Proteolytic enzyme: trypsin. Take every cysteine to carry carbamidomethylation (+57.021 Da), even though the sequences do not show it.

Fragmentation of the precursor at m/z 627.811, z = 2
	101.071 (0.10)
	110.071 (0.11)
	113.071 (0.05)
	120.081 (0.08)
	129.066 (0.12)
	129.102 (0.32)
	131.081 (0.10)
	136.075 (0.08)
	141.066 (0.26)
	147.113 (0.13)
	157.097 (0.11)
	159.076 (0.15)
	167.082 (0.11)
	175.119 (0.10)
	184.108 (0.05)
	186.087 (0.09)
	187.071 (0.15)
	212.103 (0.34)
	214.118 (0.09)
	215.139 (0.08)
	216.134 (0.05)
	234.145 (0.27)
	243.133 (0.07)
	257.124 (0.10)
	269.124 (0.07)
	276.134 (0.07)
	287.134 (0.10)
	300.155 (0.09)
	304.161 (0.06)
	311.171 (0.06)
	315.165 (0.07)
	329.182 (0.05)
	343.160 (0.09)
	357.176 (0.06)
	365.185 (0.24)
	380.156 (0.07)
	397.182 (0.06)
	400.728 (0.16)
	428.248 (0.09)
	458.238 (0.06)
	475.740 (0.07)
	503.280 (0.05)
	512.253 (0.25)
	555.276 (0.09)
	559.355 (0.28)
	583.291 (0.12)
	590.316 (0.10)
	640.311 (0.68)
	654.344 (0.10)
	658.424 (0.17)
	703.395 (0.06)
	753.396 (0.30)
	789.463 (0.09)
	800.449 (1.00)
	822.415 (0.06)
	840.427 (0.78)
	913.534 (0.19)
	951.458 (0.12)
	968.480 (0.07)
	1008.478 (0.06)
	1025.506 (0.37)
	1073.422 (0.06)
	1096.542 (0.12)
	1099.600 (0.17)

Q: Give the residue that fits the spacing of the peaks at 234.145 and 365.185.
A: The gap is 131.040, which matches methionine (M), residue mass 131.040.

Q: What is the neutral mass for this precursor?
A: Result 1253.607 Da; calc: (m/z − 1.00728) × 2.

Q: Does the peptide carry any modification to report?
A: Nope.

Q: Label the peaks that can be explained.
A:
m/z 101.071: imm. Q
m/z 120.081: imm. F
m/z 129.066: AG internal
m/z 129.102: y1-H2O
m/z 131.081: a2
m/z 141.066: b2-H2O
m/z 147.113: y1
m/z 159.076: b2
m/z 186.087: GQ internal
m/z 212.103: b3-H2O
m/z 216.134: y2-H2O
m/z 234.145: y2
m/z 257.124: AGQ internal
m/z 269.124: b4-H2O
m/z 276.134: GAF internal
m/z 287.134: b4
m/z 311.171: QSL-H2O internal
m/z 329.182: QSL internal
m/z 365.185: y3
m/z 397.182: b5-H2O
m/z 475.740: y9-H2O++
m/z 512.253: y4
m/z 583.291: y5
m/z 640.311: y6
m/z 753.396: y7
m/z 822.415: y8-H2O
m/z 840.427: y8
m/z 951.458: y9-NH3
m/z 968.480: y9
m/z 1008.478: y10-NH3
m/z 1025.506: y10
m/z 1096.542: y11

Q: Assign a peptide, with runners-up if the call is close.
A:
- GTAGQSLGAFMSK (confident, 99%)

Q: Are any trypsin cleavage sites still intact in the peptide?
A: No missed cleavages.

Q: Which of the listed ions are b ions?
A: b2 and b4.

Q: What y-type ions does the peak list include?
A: y1, y2, y3, y4, y5, y6, y7, y8, y9, y10 and y11.